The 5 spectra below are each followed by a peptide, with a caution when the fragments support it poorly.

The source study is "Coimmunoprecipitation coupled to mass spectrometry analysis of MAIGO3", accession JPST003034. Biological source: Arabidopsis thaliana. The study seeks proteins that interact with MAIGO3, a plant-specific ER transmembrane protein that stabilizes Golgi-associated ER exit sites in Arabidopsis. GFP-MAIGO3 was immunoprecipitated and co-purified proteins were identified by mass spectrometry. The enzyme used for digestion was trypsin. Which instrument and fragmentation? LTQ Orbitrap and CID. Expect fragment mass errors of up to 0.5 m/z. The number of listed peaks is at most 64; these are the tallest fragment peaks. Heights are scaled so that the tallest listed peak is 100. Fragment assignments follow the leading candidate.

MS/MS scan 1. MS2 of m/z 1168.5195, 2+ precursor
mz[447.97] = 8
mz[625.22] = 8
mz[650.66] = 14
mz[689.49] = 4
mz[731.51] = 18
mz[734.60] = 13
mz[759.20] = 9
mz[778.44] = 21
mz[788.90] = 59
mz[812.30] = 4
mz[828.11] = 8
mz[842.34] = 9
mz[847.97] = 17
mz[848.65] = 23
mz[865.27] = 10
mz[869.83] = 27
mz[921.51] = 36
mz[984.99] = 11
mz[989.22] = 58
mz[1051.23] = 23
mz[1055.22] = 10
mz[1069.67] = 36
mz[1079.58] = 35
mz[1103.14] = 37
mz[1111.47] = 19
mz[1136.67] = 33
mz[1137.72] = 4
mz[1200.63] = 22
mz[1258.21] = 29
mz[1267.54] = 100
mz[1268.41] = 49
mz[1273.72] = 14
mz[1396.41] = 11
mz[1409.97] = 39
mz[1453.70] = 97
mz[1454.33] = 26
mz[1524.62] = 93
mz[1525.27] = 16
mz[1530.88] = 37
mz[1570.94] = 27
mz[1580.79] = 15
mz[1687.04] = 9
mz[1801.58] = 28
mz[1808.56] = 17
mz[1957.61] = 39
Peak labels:
650.66: y6
812.30: b8
1055.22: y21^2+
1069.67: b11
1079.58: y10
1111.47: y22^2+
1136.67: y11
1137.72: y11 M+1
1200.63: b12
1267.54: y12
1268.41: y12 M+1
1396.41: y13
1453.70: y14
1524.62: y15
1687.04: b17
Candidate: NIGEN[Deamidated]GLLAGEMGNAEDDSTEAK 90% or N[Deamidated]IGENGLLAGEMGNAEDDSTEAK 5%
The site of the modification is ambiguous.

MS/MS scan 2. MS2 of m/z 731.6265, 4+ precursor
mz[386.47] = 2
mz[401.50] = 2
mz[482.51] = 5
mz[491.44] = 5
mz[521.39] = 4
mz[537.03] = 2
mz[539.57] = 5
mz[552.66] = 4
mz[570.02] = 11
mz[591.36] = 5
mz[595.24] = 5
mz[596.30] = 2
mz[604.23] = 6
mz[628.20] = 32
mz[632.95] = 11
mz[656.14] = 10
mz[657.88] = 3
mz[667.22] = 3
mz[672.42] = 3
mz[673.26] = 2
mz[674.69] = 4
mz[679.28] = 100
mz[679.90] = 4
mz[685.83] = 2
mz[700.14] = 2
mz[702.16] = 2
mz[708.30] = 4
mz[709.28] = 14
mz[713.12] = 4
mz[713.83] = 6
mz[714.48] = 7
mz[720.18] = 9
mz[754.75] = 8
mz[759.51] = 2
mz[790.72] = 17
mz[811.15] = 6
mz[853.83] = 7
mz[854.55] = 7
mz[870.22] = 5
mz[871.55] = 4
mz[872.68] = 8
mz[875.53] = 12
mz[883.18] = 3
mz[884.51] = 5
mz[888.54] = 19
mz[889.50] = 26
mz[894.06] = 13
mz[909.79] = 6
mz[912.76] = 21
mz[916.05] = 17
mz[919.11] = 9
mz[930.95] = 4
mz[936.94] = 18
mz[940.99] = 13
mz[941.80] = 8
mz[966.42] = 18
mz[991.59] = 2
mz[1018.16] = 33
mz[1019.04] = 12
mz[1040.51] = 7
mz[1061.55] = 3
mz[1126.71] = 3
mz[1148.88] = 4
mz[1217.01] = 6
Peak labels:
604.23: y5
672.42: b15^2+
679.28: y19^3+
708.30: b9-NH3
790.72: y14^2+
875.53: y25^3+
888.54: b10 or b27^3+
912.76: y16^2+
936.94: b20^2+
940.99: y17^2+
1018.16: y19^2+
Candidate: GLAGSGNPAYPGGPFFNPLGFGKDEKSLK picked at isotope +1 85%

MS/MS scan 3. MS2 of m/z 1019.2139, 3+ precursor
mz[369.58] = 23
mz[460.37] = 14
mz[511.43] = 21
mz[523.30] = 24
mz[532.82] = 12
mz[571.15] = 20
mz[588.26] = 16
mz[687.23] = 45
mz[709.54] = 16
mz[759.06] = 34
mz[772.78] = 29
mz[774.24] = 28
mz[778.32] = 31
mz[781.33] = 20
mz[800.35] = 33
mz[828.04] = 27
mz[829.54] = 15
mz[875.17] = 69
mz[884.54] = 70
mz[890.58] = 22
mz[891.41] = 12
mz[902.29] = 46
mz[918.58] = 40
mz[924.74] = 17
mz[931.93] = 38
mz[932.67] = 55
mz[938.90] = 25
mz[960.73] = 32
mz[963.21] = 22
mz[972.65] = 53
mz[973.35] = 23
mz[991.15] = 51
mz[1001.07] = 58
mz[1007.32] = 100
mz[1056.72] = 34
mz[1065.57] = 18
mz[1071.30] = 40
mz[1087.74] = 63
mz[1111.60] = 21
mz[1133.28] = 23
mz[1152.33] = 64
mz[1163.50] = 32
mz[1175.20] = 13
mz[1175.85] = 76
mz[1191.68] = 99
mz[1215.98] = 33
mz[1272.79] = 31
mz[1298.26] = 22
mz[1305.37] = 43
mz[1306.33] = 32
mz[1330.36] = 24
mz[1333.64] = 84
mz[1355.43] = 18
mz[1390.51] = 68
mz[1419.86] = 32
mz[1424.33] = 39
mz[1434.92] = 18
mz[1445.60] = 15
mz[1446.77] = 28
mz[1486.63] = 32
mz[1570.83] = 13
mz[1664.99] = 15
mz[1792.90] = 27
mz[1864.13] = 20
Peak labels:
460.37: y4
571.15: y5-NH3
588.26: y5
687.23: y6
759.06: b15^2+
800.35: y7
875.17: y15^2+
932.67: y16^2+
973.35: y17-NH3^2+ or y17-H2O^2+
1087.74: y9
1191.68: b12
1272.79: y23^2+
1298.26: b24^2+
1333.64: b25^2+
1390.51: y12
1445.60: b27-H2O^2+
1664.99: b16
Candidate: LLGILASNNPVVDPNFSESWTLVQALEK picked at isotope +1 90%

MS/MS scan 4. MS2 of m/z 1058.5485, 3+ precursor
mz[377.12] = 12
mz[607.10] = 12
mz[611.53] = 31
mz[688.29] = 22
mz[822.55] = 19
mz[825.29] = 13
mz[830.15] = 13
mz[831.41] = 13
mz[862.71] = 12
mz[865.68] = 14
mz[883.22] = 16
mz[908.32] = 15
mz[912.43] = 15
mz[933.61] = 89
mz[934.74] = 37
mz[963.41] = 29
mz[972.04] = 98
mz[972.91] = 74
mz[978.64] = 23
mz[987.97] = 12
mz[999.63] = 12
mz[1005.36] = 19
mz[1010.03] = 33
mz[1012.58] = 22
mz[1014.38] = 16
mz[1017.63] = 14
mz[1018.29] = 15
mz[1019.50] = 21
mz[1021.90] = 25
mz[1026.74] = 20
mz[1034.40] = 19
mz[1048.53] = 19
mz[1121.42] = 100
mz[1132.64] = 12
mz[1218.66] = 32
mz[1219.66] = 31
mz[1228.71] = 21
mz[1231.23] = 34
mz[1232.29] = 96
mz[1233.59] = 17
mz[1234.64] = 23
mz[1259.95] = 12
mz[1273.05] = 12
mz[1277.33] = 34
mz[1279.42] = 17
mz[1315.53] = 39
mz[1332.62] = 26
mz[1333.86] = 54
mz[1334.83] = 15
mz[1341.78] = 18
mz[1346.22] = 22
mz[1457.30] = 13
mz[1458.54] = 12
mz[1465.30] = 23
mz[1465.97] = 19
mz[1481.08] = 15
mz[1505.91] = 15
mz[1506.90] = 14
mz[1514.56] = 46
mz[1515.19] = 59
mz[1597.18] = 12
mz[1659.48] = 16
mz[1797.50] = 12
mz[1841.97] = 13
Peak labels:
933.61: y8
934.74: y8 M+1
972.04: y18^2+
978.64: b18^2+
1012.58: y19-H2O^2+
1021.90: y19^2+
1048.53: y9
1121.42: b21^2+
1132.64: b10
1218.66: y11
1228.71: y23^2+
1233.59: b23^2+
1277.33: b24^2+
1332.62: y12
1514.56: b28^2+
1841.97: b17
Candidate: TLFDKIN[Deamidated]GIEVPSVDLVNGLDPQSPYDVK 80%

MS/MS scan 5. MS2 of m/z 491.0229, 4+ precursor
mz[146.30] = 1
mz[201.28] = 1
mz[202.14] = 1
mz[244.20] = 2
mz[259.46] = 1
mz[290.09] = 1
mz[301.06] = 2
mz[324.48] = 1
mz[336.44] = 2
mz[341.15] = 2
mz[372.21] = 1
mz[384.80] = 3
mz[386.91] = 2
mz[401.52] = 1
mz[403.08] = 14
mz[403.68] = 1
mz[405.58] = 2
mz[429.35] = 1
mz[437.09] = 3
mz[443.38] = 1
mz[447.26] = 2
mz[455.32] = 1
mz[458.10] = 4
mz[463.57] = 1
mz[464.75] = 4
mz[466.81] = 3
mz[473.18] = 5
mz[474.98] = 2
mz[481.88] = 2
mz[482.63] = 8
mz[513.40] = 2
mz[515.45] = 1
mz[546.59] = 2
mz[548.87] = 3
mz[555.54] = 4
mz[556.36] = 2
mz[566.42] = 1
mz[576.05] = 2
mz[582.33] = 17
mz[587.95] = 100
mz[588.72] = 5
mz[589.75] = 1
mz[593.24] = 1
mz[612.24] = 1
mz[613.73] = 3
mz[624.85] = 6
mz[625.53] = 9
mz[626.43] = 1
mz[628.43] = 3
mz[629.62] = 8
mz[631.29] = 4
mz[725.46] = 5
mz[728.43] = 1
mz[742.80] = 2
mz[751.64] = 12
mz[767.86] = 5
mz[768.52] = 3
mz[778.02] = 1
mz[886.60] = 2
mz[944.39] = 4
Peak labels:
341.15: y3-H2O
628.43: y6
631.29: b6
725.46: y7-H2O
751.64: b14^2+
Candidate: GRSSENFRGLLDAVVNII picked at isotope +1 45%